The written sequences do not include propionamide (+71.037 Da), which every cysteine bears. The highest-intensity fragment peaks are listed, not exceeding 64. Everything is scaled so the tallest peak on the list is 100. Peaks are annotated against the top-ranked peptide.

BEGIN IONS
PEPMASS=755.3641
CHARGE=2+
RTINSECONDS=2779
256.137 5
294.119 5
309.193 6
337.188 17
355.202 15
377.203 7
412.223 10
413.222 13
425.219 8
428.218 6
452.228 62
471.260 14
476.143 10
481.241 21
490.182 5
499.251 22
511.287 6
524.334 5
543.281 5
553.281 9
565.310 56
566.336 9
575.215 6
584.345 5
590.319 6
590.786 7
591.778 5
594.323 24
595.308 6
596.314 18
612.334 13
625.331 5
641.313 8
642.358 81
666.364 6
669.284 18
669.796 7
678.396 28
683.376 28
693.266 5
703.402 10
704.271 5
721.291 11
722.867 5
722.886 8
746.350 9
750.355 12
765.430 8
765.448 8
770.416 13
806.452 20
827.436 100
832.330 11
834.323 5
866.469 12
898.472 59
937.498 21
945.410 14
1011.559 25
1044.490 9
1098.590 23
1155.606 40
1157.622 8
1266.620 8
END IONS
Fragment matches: 425.219: y3 +YSR; 1044.490: y9; 553.281: b5; 746.350: precursor-H2O++
Top candidate: IQHSSALSSCYSR (fairly confident)
Mods: only the fixed ones; Formula: C62H100N20O22S; Mass error: +6.3 ppm; Share of listed intensity explained: 3%; Backbone bonds with an ion: 3 of 12; From protein: Rap guanine nucleotide exchange factor 1 (RAPGEF1, Q13905); Protein positions: 145-157; Observed mass: 1508.714 Da; Order not fixed by the main ion series: I1-S4, A6-C10, Y11-R13

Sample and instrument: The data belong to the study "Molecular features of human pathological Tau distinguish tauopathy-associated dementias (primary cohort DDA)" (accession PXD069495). Sample source (organism): Homo sapiens. Sample conditions: material: cerebral cortex; clinical group: Alzheimer disease; extract: sarkosyl-insoluble fraction. enzyme=trypsin. Measurements were performed with timsTOF Pro as the instrument.